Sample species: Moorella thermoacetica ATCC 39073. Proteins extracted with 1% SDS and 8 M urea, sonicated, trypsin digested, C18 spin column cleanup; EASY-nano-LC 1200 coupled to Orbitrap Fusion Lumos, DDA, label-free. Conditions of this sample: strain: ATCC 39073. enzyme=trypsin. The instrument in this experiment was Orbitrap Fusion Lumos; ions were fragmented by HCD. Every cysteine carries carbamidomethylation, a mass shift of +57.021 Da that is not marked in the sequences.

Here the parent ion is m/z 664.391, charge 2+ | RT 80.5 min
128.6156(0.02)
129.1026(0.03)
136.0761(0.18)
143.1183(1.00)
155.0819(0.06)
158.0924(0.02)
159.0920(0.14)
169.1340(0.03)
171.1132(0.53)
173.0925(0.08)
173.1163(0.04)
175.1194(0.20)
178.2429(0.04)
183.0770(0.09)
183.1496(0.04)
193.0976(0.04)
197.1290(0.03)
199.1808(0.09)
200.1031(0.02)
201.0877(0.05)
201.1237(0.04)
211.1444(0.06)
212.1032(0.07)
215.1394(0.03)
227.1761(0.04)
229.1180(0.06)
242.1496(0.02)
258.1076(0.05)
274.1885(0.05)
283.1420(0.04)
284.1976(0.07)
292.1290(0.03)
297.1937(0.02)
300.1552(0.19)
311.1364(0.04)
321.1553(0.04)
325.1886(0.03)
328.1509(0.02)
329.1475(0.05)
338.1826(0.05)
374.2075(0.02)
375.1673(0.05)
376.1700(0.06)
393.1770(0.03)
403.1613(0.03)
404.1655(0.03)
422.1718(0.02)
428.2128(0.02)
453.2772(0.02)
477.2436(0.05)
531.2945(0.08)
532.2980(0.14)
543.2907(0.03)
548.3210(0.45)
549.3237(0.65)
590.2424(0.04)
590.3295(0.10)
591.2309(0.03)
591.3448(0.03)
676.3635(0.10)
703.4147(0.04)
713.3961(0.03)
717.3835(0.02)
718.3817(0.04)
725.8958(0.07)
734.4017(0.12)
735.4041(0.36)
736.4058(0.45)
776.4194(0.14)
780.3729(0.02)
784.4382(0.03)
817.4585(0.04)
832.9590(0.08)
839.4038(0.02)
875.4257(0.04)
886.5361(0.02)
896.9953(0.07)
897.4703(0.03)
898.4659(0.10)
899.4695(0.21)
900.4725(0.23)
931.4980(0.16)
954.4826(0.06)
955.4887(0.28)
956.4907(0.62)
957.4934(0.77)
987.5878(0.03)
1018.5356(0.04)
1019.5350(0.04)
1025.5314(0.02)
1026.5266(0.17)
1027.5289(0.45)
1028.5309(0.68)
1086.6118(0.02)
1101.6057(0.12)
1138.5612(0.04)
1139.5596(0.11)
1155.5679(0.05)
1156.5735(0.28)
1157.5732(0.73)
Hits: {"LLGINNIINSTR": 0.90}
Modifications: none | Matched intensity: 7% | Backbone bonds with an ion: 8 of 11
Fragment ions:
  175.1194 y(1) +R
  477.2436 y(4) +NST
  590.3295 y(5) +I
  703.4147 y(6) +I
  817.4585 y(7) +N
  931.4980 y(8) +N
  1101.6057 y(10) +GI
  227.1761 b(2) +LL
  284.1976 b(3) +G
  158.0924 y(1)-NH3
  199.1808 a(2)
Further peaks fit a co-eluting peptide: AVEAGYWPLYR [z=2] - b(2) 171.1132, b(3) 300.1552, y(2) 338.1826, b(5) 428.2128, y(4) 548.3210, y(5) 734.4017, y(6) 897.4703, y(7) 954.4826, y(8) 1025.5314